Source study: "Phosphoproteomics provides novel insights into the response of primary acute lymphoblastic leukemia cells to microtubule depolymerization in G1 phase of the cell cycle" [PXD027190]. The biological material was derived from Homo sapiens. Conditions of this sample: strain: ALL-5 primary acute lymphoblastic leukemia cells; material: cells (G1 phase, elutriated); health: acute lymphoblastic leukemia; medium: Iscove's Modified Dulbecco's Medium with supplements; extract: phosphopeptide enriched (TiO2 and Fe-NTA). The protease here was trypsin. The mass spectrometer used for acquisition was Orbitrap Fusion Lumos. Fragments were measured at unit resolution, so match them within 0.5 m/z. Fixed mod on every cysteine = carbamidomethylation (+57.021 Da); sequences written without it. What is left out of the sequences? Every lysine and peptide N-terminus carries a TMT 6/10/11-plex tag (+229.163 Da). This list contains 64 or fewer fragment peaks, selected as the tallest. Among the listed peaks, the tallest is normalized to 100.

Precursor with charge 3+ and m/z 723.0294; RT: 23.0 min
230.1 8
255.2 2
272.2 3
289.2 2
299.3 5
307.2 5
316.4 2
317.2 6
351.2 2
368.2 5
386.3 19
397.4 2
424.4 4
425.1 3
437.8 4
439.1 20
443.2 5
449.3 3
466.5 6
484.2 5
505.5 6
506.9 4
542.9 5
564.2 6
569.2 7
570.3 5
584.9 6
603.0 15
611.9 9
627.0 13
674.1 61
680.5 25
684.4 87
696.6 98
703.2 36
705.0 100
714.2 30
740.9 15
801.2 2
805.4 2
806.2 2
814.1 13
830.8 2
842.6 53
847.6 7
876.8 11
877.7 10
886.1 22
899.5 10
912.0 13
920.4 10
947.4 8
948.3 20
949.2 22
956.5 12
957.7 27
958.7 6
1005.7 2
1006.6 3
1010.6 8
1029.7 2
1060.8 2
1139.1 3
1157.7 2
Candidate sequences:
* SS(ph)GPYGGGGQYFAKPR: 70%
* S(ph)SGPYGGGGQYFAKPR: 30%
Localization is not certain.
From protein: Heterogeneous nuclear ribonucleoprotein A1 (HNRNPA1, P09651)
Protein positions: 337-352
Organism: Homo sapiens
Measured neutral mass: 2166.066 Da
Annotated peaks, taking the likeliest candidate: 272.2: y2, 289.2: a1, 317.2: b1, 386.3: b2-H3PO4, 424.4: y5++, 437.8: b8-H3PO4++, 443.2: b3-H3PO4, 466.5: b9-H3PO4++, 484.2: b2, 611.9: b11-H3PO4++ or y15-H2O+++, 627.0: y9++, 703.2: b5-H3PO4, 801.2: b5, 814.1: y13++, 842.6: y14++, 847.6: y5, 876.8: y15-H3PO4++, 899.5: b14-H3PO4++, 948.3: b15-H3PO4++ or b14++, 1010.6: y6